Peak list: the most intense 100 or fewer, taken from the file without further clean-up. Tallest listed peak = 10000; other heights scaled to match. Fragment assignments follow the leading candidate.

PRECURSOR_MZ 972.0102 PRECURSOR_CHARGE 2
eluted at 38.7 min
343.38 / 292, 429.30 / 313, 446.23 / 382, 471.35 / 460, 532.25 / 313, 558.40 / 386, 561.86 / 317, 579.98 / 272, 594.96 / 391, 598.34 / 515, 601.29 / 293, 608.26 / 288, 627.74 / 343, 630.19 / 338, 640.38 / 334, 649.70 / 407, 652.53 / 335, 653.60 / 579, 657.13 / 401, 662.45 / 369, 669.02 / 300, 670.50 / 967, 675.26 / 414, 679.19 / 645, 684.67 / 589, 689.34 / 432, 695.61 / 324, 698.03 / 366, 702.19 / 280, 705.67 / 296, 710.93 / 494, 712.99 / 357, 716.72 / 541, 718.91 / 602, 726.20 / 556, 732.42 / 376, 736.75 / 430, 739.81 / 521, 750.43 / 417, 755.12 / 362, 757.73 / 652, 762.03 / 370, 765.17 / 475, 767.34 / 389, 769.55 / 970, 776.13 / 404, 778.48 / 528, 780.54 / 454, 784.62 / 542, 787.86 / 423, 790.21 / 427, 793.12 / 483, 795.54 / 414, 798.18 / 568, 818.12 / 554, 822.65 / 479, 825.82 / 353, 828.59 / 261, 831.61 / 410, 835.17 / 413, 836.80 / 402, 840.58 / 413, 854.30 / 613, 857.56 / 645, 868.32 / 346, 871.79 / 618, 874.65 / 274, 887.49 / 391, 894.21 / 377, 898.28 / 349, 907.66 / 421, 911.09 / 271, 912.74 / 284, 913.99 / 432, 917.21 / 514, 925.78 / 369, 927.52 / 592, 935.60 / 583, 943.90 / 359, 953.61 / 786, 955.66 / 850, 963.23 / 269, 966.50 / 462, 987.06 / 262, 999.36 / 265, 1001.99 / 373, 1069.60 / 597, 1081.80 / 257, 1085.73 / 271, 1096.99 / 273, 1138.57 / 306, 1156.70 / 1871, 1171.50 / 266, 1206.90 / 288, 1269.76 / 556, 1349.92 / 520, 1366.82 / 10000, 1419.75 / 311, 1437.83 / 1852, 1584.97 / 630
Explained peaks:
  1366.82 y13
  1156.70 y11
  1437.83 y14
  769.55 y8 or b8-H2O
  670.50 y7
  955.66 y9
  1584.97 y15
  1069.60 y10
  1269.76 y12
  471.35 y5
  343.38 y3
  874.65 b9
Candidates:
  LGSTFAPLSNWVAQAGPAR, 99%
Mods: none
Formula: C88H135N25O25
Monoisotopic mass: 1942.0061 Da
Precursor mass error: -0.1 ppm
Matched intensity: 35%
Neutral mass: 1942.006 Da
Order not fixed by the main ion series: L1-T4, W11-V12, A13-Q14, A15-G16, P17-R19

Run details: The study cultivates the Antarctic nanohaloarchaeon Candidatus Nanohaloarchaeum antarcticus and shows it depends on the haloarchaeal host Halorubrum lacusprofundi. Proteomics of an enrichment co-culture rich in the nanohaloarchaeon assessed its metabolic pathways and the very large SPEARE protein. Protein from one culture was separated by gel electrophoresis into molecular-weight slices, and each slice was analysed. The sample: run type: fraction series; organism: Candidatus Nanohaloarchaeum antarcticus with Halorubrum lacusprofundi (enrichment co-culture); material: cells (whole cell protein extract); extract: SDS-PAGE gel slice, in-gel trypsin digest; fraction: gel slice 175-315 kDa. The enzyme used for digestion was trypsin. The measurements were made on Orbitrap Fusion Lumos. The fragment scans are low resolution (about ±0.5 m/z).